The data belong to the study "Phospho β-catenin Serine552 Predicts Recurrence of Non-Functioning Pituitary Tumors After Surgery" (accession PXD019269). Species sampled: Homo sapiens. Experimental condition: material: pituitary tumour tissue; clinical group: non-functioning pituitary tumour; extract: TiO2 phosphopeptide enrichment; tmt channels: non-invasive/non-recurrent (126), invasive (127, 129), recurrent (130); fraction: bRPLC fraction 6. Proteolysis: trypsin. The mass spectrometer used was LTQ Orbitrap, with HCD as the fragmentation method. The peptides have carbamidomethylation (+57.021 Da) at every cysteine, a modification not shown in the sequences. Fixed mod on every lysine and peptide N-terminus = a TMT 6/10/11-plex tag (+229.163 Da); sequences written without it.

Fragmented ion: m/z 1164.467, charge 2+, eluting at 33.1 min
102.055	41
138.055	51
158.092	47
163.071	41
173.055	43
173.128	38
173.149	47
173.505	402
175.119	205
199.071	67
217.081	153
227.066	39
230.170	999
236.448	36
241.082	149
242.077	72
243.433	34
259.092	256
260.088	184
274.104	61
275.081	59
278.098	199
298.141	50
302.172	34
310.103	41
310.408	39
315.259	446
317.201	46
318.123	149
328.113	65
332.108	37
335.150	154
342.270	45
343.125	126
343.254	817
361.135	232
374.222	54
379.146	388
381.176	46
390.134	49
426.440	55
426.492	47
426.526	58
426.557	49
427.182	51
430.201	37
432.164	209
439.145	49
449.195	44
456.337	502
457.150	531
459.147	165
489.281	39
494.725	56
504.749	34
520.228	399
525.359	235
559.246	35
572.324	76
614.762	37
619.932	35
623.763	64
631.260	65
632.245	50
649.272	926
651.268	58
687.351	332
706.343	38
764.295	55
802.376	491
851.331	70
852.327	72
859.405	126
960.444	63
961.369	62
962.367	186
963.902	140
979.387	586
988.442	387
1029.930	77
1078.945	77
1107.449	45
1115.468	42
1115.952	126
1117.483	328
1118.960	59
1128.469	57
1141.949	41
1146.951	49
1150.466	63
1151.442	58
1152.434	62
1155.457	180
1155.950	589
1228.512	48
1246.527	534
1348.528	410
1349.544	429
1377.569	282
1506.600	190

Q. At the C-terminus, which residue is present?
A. S = serine.

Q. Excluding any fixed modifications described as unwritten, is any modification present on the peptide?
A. No modification to report.

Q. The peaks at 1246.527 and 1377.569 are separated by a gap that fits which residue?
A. The separation is 131.042, consistent with methionine (M) at residue mass 131.040.

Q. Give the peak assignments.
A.
  163.071 y2 +GS
  317.201 b1 +S
  374.222 b2 +G
  572.324 b4 +PT
  687.351 b5 +D
  802.376 b6 +D
  859.405 b7 +G
  988.442 b8 +E
  1117.483 b9 +E
  1246.527 b10 +E
  1377.569 b11 +M
  1506.600 b12 +E
  260.088 y3-NH3
  361.135 y4-NH3
  1228.512 b10-H2O
  960.444 a8
  302.172 int. TVT
  332.108 int. TDD
  390.134 int. EEM
  102.055 imm E
  230.170 whole tag

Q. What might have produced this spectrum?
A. SGPTDDGEEEMEEDTVTNGS - probable, 90%

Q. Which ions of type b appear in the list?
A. b1, b2, b4, b5, b6, b7, b8, b9, b10, b11 and b12.

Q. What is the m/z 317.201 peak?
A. The peak at m/z 317.201 is assigned to b1, which represents the first residue (S), charge 1+.

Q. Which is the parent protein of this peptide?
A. U2 small nuclear ribonucleoprotein A' (SNRPA1, P09661), residues 236 to 255.

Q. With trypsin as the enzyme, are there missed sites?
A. There are none.